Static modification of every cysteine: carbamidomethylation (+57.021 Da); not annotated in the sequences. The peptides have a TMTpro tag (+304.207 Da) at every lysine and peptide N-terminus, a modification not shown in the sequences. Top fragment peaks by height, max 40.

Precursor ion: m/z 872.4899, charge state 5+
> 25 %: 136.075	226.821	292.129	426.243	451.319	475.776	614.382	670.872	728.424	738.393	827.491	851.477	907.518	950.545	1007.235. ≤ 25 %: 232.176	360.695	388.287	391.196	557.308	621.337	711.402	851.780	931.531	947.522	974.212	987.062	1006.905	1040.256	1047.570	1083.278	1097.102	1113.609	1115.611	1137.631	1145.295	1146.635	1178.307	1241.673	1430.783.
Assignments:
ion	m/z
y1	451.319
y2	614.382
y3	728.424
y4	827.491
y12^2+	987.062
y15^2+	1115.611
y20^3+	1006.905
b5	738.393
b6	851.477
b7	950.545
b8	1113.609
b9	1241.673
y3-NH3	711.402
internal-YQ	292.129
internal-VYQ	391.196
Imm-Y	136.075
y20^3+ isotope	1007.235
Ranking: {"TSSTGLVYQVVEAGKGEAPKDSDTVVVNYK": "very likely"}
Calculated mass: 4357.4163 Da
Precursor error: -0.7 ppm
Matched intensity: 56%
Measured neutral mass: 4357.413 Da

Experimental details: Protein cleavage by trypsin. Recorded on Orbitrap Fusion Lumos.